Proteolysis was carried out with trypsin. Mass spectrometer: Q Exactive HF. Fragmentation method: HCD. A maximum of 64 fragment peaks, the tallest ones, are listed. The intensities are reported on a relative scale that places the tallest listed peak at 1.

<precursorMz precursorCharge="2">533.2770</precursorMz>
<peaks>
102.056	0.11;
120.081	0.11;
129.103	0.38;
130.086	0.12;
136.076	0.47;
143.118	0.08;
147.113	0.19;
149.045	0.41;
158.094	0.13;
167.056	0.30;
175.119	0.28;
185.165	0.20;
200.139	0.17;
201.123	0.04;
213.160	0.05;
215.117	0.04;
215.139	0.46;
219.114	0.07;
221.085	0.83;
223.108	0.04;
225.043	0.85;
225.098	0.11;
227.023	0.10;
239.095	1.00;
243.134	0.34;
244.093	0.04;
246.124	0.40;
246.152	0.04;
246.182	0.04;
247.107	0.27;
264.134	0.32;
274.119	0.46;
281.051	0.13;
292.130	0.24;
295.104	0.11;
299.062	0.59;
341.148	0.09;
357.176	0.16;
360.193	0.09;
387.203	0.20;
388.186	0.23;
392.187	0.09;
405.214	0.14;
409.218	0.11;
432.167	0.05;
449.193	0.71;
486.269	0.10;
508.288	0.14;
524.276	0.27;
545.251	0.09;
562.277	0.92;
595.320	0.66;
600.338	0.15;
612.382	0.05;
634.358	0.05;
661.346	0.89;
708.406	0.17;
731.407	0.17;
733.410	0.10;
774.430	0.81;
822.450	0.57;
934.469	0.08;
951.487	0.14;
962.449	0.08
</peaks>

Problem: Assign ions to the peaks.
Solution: 562.277 y5, 661.346 y6, 774.430 y7, 449.193 y4, 136.076 imm(Y), 274.119 b2-H2O, 264.134 a2, 175.119 y1, 524.276 p-H2O++, 292.130 b2, 388.186 b3-NH3, 387.203 b3-H2O, 600.338 b5-NH3, 405.214 b3, 158.094 y1-NH3, 225.098 y4++, 486.269 b4-H2O, 545.251 y5-NH3, 432.167 y4-NH3, 215.117 y2-NH3

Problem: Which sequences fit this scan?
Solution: QYIVIGC(cam)GR
Confidence: 99%
Could also be: -